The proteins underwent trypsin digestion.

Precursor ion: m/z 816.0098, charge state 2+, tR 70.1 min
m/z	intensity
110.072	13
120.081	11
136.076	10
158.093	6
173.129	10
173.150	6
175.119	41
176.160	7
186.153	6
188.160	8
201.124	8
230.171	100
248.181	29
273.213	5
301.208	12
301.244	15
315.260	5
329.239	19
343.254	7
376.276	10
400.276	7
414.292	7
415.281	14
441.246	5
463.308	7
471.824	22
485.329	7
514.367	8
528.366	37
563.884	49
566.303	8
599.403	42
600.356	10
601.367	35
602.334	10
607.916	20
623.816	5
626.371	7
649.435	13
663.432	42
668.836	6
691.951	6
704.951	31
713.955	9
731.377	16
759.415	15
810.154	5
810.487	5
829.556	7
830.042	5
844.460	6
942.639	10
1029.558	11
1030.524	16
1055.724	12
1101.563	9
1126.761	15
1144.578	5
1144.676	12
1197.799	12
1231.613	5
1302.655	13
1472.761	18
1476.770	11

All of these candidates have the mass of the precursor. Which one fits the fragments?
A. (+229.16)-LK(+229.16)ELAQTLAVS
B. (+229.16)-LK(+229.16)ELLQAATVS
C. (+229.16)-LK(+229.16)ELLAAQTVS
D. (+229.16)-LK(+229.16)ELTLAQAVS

C

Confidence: confident, 99%
Annotation: 230.171 is intact tag, 563.884 is b6++, 599.403 is b7++, 663.432 is b8++, 528.366 is b5++, 704.951 is b9-H2O++, 1126.761 is b6, 1197.799 is b7, 1055.724 is b5, 942.639 is b4, 713.955 is b9++, 343.254 is b1, 829.556 is b3, 315.260 is a1